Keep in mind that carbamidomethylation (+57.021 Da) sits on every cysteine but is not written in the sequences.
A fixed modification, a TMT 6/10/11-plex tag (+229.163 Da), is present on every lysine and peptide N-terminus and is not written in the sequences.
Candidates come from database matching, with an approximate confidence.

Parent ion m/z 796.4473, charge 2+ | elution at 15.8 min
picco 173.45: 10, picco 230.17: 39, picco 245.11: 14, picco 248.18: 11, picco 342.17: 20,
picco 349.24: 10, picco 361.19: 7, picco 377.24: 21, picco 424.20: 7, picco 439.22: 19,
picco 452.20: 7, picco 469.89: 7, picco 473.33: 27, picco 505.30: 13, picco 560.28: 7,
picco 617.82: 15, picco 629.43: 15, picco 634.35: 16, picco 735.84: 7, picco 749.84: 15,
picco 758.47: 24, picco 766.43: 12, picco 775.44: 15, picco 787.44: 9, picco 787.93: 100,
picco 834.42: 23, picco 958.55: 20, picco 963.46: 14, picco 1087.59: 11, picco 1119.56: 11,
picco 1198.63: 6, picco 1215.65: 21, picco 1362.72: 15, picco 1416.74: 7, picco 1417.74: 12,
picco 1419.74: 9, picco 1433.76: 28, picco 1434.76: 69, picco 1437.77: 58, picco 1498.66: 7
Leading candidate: FQEAEERPK
How sure: almost certain, 99%
Other candidates: n/a
Calculated monoisotopic mass: 1590.8772 Da
Error: +1.8 ppm
Backbone bonds with an ion: 6 of 8
Taxon: Homo sapiens
Precursor neutral mass: 1590.880 Da
Stretches of unproven order: A4-E5, P8-K9
Assignments: intact tag 230.17, a1 349.24, b1 377.24, y2 473.33, b2 505.30, b7^2+ 560.28, y3 629.43, b3 634.35, y4 758.47, parent-H2O^2+ 787.44, parent-NH3^2+ 787.93, b5 834.42, y6 958.55, b6 963.46, y7 1087.59, b7 1119.56, y8-NH3 1198.63, y8 1215.65

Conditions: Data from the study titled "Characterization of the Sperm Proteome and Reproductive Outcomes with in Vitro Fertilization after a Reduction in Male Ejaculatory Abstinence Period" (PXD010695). The sample is from Homo sapiens. Experimental condition: material: sperm from semen; clinical group: normal. enzyme=trypsin. Note that the data were acquired on Orbitrap Fusion with HCD fragmentation.